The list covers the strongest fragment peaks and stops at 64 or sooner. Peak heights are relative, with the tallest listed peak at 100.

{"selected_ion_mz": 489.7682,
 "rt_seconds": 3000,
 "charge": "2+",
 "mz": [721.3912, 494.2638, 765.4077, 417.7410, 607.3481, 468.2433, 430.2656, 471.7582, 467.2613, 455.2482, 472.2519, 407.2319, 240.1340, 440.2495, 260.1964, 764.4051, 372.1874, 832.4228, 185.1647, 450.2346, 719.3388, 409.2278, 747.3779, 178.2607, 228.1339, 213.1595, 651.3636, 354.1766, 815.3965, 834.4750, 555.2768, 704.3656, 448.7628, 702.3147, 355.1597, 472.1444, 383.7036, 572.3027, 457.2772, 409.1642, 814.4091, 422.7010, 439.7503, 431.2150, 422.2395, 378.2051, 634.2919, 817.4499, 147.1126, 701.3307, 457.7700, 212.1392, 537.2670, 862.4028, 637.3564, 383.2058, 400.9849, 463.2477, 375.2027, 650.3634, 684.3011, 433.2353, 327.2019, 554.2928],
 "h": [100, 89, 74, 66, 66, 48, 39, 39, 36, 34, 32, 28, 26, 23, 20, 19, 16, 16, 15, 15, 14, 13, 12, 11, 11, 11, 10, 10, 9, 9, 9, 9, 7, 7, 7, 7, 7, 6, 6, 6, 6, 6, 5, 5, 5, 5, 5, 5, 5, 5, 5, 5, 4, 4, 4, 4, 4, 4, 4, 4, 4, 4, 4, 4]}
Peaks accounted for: y1 (147.1126), y2 (260.1964), y3 (407.2319), b6 (572.3027), b7 (719.3388), b8 (832.4228), b6-H2O (554.2928), b6-NH3 (555.2768), b7-H2O (701.3307), b7-NH3 (702.3147), b8-H2O (814.4091), b8-NH3 (815.3965), precursor-CH4SO++ (457.7700)
ID: LKSGGEM[+15.9949]LK (weak)
Measured neutral mass: 977.522 Da

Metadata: Origin (species): Homo sapiens. Tissue lysed in CHAPS buffer; HLA-I (W6/32) and HLA-II (Tü39/L243) immunoaffinity purification, TFA elution, ultrafiltration; some ZipTip C18 desalted, others direct injection; label-free DDA on Orbitrap Fusion Lumos. Sample conditions: material: brain tumor tissue; clinical group: medulloblastoma; extract: HLA class I immunoprecipitation (W6/32). The peptides were measured without protease digestion. MS instrument: Orbitrap Fusion Lumos | fragmentation: CID.